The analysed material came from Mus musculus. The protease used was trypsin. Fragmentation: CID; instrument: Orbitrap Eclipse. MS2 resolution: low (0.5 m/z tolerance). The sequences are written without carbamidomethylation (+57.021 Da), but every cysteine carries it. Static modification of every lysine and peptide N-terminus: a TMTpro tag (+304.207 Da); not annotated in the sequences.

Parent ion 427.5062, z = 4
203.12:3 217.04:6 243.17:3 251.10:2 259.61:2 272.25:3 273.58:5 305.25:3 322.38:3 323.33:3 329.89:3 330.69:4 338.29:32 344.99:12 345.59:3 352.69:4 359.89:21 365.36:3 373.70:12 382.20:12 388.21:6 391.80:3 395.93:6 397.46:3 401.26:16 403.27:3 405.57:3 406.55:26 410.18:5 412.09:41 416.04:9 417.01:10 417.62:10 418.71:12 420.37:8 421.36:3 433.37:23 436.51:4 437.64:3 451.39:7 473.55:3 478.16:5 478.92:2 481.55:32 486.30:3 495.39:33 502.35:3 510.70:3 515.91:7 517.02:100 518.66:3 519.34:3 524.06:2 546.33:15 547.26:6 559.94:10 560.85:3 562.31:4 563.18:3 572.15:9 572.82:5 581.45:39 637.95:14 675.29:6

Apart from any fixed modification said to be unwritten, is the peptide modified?
No modification to report.

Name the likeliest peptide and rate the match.
QIEAQEKPR
Match probability: 99%

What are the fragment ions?
272.25: y2; 417.62: y4 2+; 481.55: y5 2+; 517.02: y6 2+; 344.99: y6 3+; 581.45: y7 2+; 637.95: y8 2+; 433.37: b1; 546.33: b2; 338.29: b3 2+; 373.70: b4 2+; 547.26: b2 isotope